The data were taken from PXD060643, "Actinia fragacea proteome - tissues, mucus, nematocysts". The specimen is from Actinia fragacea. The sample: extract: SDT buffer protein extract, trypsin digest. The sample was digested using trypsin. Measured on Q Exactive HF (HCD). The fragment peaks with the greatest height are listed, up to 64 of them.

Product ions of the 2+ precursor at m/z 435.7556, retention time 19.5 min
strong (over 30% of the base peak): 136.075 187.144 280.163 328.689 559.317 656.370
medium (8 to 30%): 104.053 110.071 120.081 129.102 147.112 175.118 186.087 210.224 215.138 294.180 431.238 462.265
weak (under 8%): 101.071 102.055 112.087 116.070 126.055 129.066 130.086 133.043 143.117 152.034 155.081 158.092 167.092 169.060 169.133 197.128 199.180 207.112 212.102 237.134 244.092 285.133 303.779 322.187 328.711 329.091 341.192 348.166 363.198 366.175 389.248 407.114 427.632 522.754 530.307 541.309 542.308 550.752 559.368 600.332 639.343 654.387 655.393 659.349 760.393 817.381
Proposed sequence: TLPPVTSR
Probability correct: 0.99
Molecular formula: C38H67N11O12
Calculated monoisotopic mass: 869.4971 Da
Precursor mass error: -0.5 ppm
Cleavages seen: 5 of 7
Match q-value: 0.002
From protein: Carboxypeptidase Q (LOC116289924, A0A6P8H8F7)
Protein positions: 267-274
Residues whose order the peaks leave open: T1-L2, T6-S7
What each peak is: 112.09 = immonium R-NH3 | 158.09 = y1-NH3 | 175.12 = y1 | 187.14 = a2 | 197.13 = b2-H2O | 215.14 = b2 | 280.16 = y5++ | 294.18 = b3-H2O | 328.69 = y6++ | 363.20 = y3 | 462.27 = y4 | 541.31 = y5-H2O | 559.32 = y5 | 639.34 = y6-NH3 | 656.37 = y6